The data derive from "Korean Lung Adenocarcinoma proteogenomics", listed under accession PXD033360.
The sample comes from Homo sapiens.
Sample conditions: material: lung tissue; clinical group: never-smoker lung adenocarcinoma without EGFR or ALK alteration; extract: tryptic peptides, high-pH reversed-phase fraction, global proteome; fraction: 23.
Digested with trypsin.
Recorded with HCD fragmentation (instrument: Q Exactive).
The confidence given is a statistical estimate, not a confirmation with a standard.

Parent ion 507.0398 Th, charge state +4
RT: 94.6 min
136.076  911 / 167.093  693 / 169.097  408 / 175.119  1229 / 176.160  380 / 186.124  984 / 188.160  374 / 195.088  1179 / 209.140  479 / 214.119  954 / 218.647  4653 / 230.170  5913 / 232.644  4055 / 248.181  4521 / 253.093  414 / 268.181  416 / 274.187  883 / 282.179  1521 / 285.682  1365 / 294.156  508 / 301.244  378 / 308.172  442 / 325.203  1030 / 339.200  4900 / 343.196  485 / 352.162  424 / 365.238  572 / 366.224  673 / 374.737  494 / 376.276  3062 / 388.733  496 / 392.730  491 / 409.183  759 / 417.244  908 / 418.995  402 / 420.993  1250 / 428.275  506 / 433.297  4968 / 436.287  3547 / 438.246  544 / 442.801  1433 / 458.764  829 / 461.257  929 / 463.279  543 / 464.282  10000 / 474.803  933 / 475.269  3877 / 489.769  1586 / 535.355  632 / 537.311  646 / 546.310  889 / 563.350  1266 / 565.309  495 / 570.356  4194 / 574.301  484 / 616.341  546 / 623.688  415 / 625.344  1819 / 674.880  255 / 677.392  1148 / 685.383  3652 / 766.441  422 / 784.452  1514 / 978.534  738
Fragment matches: 376.276 y(1), 433.297 y(2), 570.356 y(3), 285.682 y(3) 2+, 685.383 y(4), 343.196 y(4) 2+, 784.452 y(5), 392.730 y(5) 2+, 461.257 y(6) 2+, 978.534 y(7), 489.769 y(7) 2+, 546.310 y(8) 2+, 625.344 y(10) 2+, 674.880 y(11) 2+, 464.282 b(2), 232.644 b(2) 2+, 563.350 b(3), 282.179 b(3) 2+, 677.392 b(4), 339.200 b(4) 2+, 388.733 b(5) 2+, 417.244 b(6) 2+, 766.441 y(5)-H2O, 537.311 y(8)-H2O 2+, 616.341 y(10)-H2O 2+, 458.764 b(7)-H2O 2+, 436.287 a(2), 535.355 a(3), 167.093 internal GH-CO, 186.124 internal VN-CO, 195.088 internal GH, 214.119 internal VN, 253.093 internal DH, 294.156 internal GHV, 308.172 internal IGH, 352.162 internal HVD, 409.183 internal GHVD, 230.170 tag ion
Call: (tmt)-PHVNVGTIGHVDHGK(tmt) 99%
Formula: C84[13C]8H147N25[15N]2O24 | Monoisotopic mass: 2024.1321 Da | Mass error: -1.0 ppm | Share of listed intensity explained: 71% | Neutral mass: 2024.130 Da | Order taken from the database: P1-H2